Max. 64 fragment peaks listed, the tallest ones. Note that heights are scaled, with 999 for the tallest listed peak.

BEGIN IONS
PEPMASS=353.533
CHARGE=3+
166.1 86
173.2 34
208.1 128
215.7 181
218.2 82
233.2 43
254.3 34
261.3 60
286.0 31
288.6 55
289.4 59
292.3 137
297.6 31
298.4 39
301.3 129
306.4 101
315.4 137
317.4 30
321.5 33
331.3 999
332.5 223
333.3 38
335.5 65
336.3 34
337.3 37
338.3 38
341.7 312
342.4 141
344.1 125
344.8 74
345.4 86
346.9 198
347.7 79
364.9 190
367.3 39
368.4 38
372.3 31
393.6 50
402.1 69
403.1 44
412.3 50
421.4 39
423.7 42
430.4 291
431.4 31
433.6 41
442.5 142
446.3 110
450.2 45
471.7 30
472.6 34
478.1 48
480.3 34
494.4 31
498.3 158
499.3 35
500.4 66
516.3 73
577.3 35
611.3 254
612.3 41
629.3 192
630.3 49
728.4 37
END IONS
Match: ERDDLVIAK
ID confidence: strong
Mods: none | Monoisotopic mass: 1057.5768 Da | Explained intensity: 43% | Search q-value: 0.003 | Protein's organism: Magallana gigas | Residues whose order the peaks leave open: E1-D4, A8-K9
Marked peaks:
| m/z | ion |
|---|---|
| 166.1 | y3^2+ |
| 215.7 | y4^2+ |
| 218.2 | y2 |
| 306.4 | b5-H2O^2+ |
| 315.4 | b5^2+ |
| 331.3 | y3 |
| 364.9 | b6^2+ |
| 430.4 | y4 |
| 431.4 | y4 M+1 |
| 516.3 | b4 |
| 611.3 | b5-H2O |
| 629.3 | b5 |
| 630.3 | b5 M+1 |
| 728.4 | b6 |

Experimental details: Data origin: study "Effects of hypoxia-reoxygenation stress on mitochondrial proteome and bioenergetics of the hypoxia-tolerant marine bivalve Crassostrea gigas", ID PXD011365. The sample was sourced from Magallana gigas. Sample details: material: gill mitochondria; extract: phosphoprotein-enriched mitochondrial proteins. The proteins were cleaved with trypsin. MS2 resolution: low (0.5 m/z tolerance).